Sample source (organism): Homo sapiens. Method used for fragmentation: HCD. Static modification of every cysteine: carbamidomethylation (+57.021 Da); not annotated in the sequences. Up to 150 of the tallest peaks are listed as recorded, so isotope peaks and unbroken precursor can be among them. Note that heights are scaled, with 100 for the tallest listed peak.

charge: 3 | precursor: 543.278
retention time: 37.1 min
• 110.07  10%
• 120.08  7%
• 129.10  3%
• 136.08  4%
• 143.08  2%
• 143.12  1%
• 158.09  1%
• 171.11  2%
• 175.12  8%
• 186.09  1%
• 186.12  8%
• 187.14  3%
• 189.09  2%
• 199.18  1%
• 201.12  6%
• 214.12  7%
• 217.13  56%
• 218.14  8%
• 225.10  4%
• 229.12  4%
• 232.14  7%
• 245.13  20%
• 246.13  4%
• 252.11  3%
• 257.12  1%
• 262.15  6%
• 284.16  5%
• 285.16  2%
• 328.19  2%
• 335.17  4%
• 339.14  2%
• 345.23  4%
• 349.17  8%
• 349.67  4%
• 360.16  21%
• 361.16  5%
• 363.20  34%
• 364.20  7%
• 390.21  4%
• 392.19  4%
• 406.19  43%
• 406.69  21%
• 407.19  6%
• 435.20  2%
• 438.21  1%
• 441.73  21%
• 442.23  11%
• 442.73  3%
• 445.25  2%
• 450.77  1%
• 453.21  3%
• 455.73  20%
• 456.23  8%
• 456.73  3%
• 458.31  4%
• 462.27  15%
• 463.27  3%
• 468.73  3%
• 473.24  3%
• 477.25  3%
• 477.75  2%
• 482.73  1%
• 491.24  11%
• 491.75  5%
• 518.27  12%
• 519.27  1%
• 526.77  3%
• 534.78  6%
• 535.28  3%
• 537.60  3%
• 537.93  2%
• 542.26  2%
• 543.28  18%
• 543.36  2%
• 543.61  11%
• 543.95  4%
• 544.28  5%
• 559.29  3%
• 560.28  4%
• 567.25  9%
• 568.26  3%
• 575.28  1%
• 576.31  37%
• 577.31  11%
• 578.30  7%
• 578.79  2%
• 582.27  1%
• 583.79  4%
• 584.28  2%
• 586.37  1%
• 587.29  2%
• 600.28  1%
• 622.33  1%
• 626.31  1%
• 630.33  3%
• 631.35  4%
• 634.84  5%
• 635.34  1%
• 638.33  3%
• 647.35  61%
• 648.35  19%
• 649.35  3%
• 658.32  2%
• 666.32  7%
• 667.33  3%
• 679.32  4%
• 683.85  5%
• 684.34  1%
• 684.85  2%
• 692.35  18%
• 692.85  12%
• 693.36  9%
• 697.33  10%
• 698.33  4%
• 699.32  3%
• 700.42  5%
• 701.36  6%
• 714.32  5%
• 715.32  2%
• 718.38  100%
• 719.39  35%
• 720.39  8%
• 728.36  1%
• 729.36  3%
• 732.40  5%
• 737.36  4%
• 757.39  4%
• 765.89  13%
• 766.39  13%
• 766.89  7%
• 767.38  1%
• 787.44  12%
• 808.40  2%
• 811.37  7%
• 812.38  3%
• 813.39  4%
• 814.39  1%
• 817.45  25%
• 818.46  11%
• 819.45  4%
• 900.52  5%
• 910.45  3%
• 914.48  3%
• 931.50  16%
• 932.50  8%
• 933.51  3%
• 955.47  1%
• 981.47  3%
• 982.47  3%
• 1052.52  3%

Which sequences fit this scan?
PFDLSHNVAANVTSR
Conf.: confident, 99%
Not ruled out: none found

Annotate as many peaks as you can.
718.38  y7
647.35  y6
217.13  a2
406.19  b7++
576.31  y5
719.39  y7 M+1
363.20  y3
817.45  y8
406.69  b7++ M+1
360.16  b3
245.13  b2
455.73  b8++
648.35  y6 M+1
692.35  y13++
543.28  parent+++
931.50  y9
462.27  y4
765.89  y14++
766.39  y14++ M+1
692.85  y13++ M+1
577.31  y5 M+1
491.24  b9++
818.46  y8 M+1
543.61  parent+++ M+1
110.07  immonium H
697.33  b6
693.36  y13++ M+2
456.23  b8++ M+1
720.39  y7 M+2
349.17  b6++
175.12  y1
218.14  a2 M+1
186.12  int. NV-CO
932.50  y9 M+1
811.37  b7
120.08  immonium F
578.30  y11++
766.89  y14++ M+2
364.20  y3 M+1
214.12  int. NV
262.15  y2
534.78  y10++
701.36  y7-NH3
407.19  b7++ M+2
201.12  int. LS
683.85  b13++
361.16  b3 M+1
634.84  y12++
491.75  b9++ M+1
229.12  int. DL
225.10  int. SH
543.95  parent+++ M+2
698.33  b6 M+1
679.32  b6-H2O
583.79  b11++
560.28  b5
246.13  b2 M+1
349.67  b6++ M+1
649.35  y6 M+2
1052.52  b10
812.38  b7 M+1
453.21  int. DLSH
463.27  y4 M+1
252.11  int. HN
630.33  y6-NH3
535.28  y10++ M+1
933.51  y9 M+2
537.60  parent-NH3+++
982.47  b9 M+1
456.73  b8++ M+2
910.45  b8
981.47  b9
473.24  b4
559.29  y5-NH3
914.48  y9-NH3
285.16  int. NVA
339.14  int. SHN
143.08  int. AA
189.09  int. TS
445.25  y4-NH3
171.11  int. VA
584.28  b11++ M+1
537.93  parent-NH3+++ M+1
635.34  y12++ M+1
143.12  int. VA-CO
257.12  int. AAN
684.34  b13++ M+1
186.09  int. AN
482.73  b9-NH3++
438.21  int. SHNV
158.09  y1-NH3
575.28  b11-NH3++

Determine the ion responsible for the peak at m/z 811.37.
m/z 811.37 represents b7, namely the first 7 residues (PFDLSHN), charge 1+.

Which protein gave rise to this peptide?
Speckle targeted PIP5K1A-regulated poly(A) polymerase (TUT1, Q9H6E5), residues 544 to 558.